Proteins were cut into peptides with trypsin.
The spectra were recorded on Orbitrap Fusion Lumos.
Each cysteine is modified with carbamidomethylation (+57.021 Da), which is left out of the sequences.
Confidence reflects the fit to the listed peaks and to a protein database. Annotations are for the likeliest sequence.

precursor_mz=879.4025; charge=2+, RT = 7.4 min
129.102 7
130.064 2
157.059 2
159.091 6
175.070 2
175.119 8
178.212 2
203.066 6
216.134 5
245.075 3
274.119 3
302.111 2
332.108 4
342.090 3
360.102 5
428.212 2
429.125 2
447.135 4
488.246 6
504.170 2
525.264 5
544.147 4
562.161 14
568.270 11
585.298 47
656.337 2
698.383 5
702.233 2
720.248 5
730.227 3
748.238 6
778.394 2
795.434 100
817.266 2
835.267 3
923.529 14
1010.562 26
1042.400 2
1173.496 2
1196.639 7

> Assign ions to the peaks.
ion	m/z
y7	795.434
y5	585.298
y9	1010.562
y8	923.529
b5	562.161
y5-NH3	568.270
y1	175.119
y10	1196.639
y4	488.246
b2	203.066
Imm-W	159.091
b6	748.238
internal SK	216.134
internal DED	360.102
y6	698.383
a6	720.248
b4	447.135
b3	332.108
b5-H2O	544.147
internal DED-H2O	342.090
b7	835.267
b6-H2O	730.227
internal WS	274.119
internal DE	245.075
b7-H2O	817.266
y11++	656.337
b4-H2O	429.125
a2	175.070
b10	1173.496
internal DW	302.111
internal DDWS	504.170
b9-H2O	1042.400

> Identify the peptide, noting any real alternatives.
SDEDDWSKPLPPSER, 99%

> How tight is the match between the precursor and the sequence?
m/z (calc) = 879.4025; error = 0.0 ppm.

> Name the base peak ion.
The annotation at m/z 795.434 is y7, which stands for the last 7 residues (PLPPSER), charge 1+.

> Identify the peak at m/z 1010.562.
For m/z 1010.562, the assignment is y9: the last 9 residues (SKPLPPSER), charge 1+.